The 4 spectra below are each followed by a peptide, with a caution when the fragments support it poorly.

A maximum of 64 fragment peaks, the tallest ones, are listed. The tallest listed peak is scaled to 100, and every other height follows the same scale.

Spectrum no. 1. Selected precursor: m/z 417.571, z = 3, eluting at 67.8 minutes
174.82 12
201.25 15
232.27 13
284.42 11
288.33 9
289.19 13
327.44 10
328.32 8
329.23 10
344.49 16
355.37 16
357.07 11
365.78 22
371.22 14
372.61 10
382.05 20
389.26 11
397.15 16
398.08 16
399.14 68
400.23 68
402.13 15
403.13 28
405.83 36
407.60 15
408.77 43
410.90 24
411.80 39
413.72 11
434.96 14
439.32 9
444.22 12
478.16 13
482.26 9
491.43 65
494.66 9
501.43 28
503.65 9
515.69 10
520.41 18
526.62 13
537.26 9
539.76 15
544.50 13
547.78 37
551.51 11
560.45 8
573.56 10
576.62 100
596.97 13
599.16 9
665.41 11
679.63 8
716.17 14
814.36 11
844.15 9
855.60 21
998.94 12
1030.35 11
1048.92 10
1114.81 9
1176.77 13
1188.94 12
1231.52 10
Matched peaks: 547.78 (y10++); 576.62 (y11++); 329.23 (a4); 400.23 (a5); 357.07 (b4 or y3-H2O); 403.13 (b8++ or y7-H2O++); 411.80 (p-H2O+++)
Potential peptides:
#1 VGSIALYTADLK (0.90)
Theoretical neutral mass: 1249.6918 Da
Matched intensity: 25%
Bond coverage: 2 of 11
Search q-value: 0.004
Observed mass: 1249.691 Da

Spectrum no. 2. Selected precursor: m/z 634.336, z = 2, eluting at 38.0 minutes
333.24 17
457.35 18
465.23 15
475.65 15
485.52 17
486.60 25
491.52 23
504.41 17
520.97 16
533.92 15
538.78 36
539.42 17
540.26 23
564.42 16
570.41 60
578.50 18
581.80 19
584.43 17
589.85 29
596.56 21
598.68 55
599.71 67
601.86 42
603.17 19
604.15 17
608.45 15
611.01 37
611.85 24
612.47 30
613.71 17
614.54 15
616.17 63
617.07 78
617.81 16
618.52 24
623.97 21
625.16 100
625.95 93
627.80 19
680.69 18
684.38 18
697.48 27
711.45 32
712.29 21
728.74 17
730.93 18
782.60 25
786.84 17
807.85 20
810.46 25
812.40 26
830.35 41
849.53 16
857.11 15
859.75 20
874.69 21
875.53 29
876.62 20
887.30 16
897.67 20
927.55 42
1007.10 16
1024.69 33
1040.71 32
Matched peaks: 782.60 (y6); 897.67 (y7); 486.60 (b4); 599.71 (b5); 728.74 (b6)
Potential peptides:
#1 LKEDLEVEHR (0.80)
Observed mass: 1266.657 Da

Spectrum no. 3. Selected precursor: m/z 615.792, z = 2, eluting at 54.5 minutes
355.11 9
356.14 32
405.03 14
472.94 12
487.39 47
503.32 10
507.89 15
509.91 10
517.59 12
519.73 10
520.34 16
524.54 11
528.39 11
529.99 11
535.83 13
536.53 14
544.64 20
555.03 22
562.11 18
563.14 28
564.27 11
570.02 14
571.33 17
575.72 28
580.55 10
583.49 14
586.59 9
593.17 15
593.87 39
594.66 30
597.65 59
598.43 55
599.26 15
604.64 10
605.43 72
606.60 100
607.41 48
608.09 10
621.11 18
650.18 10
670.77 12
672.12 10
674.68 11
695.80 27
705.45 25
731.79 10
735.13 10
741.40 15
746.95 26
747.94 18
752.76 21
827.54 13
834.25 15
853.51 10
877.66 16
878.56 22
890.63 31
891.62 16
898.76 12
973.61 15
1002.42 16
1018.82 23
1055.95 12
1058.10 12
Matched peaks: 827.54 (y8); 606.60 (p-H2O++)
Potential peptides:
#1 ANSMNGRNPGGR (0.65)
Observed mass: 1229.569 Da

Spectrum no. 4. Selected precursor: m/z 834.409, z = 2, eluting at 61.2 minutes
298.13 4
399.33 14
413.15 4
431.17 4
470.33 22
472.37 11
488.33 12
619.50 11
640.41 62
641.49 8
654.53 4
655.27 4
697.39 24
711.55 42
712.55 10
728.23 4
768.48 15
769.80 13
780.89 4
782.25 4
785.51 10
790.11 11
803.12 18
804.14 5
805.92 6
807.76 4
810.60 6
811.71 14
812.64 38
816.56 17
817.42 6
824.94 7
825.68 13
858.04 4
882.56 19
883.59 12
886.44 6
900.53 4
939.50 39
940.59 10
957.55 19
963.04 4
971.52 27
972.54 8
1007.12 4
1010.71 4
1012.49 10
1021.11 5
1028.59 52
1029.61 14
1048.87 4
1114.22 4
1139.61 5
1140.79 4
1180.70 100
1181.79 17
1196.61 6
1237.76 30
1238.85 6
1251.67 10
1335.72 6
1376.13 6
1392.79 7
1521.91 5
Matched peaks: 785.51 (y6); 882.56 (y7); 769.80 (y12++); 1012.49 (b8); 1392.79 (b11); 1335.72 (y11-NH3); 298.13 (b2-H2O); 640.41 (b5-H2O); 768.48 (b6-H2O or y6-NH3); 825.68 (p-H2O++); 883.59 (y7 isotope)
Potential peptides:
#1 EWLTQQPEHSREK (0.98)
Theoretical neutral mass: 1666.8063 Da
Matched intensity: 19%
Bond coverage: 5 of 12
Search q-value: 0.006
Observed mass: 1666.803 Da

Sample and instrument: The biological source of the sample is Mus musculus. Streptavidin-aptamer tagged RNA bait on streptavidin beads, incubated with SILAC MIN6 lysate (heavy: Pax6os1; light: Slc16a1 3' UTR control), biotin elution; Orbitrap Fusion LC-MS/MS. Conditions of this sample: strain: MIN6; material: cell lysate; treatment: RNA pull-down; bait: Pax6os1 (heavy) mixed with Slc16a1 3' UTR control (light). Proteins were subjected to digestion with trypsin. Spectra were recorded on Orbitrap Fusion using CID fragmentation. MS2 resolution: low (0.5 m/z tolerance).